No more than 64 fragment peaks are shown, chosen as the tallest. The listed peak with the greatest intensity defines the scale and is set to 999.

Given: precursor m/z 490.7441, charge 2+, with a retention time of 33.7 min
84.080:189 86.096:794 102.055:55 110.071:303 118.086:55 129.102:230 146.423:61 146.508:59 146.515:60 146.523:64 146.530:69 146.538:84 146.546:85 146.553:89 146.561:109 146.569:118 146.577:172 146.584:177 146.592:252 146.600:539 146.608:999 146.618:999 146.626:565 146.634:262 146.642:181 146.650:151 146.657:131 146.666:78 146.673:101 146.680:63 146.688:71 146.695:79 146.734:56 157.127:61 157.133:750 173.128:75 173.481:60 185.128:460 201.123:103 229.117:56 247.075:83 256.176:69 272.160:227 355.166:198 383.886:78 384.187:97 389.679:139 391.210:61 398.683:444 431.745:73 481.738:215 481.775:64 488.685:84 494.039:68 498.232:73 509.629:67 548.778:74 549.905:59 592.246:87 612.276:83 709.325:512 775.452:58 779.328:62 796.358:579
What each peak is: 118.086 (y1 +V); 384.187 (y3 +HE); 498.232 (y4 +N); 612.276 (y5 +N); 709.325 (y6 +P); 355.166 (y6^2); 796.358 (y7 +S); 398.683 (y7^2); 185.128 (b2 +AL); 272.160 (b3 +S); 229.117 (y2-H2O); 779.328 (y7-NH3); 389.679 (y7-H2O^2); 157.133 (a2); 481.738 (prec-H2O^2); 173.128 (internal-LS-CO); 201.123 (internal-LS); 592.246 (internal-PNNHE); 86.096 (Imm-L/I); 102.055 (Imm-E); 110.071 (Imm-H)
Hits: {"ALSPNNHEV": 0.99}
PTMs: none
Calculated mass: 979.4723 Da
Matched intensity: 43%
Backbone bonds with an ion: 6 of 8
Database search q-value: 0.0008
Source protein: Actin-related protein 2/3 complex subunit 1A (ARPC1A, Q92747)
Position in protein: 24-32
Organism: Homo sapiens
Order not shown by the fragments: A1-L2, H7-E8

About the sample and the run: The sample is from Homo sapiens. Sample conditions: run type: fraction series; strain: SK-N-MC expressing HLA-A*02:01; material: cells; health: Ewing sarcoma; treatment: interferon gamma; dose: 100 IU/mL; time: 24 h; extract: HLA class I peptides (bb7.2 immunoprecipitation); fraction: 10. Enzyme field: none; sample not digested. Measured on Orbitrap Fusion (HCD).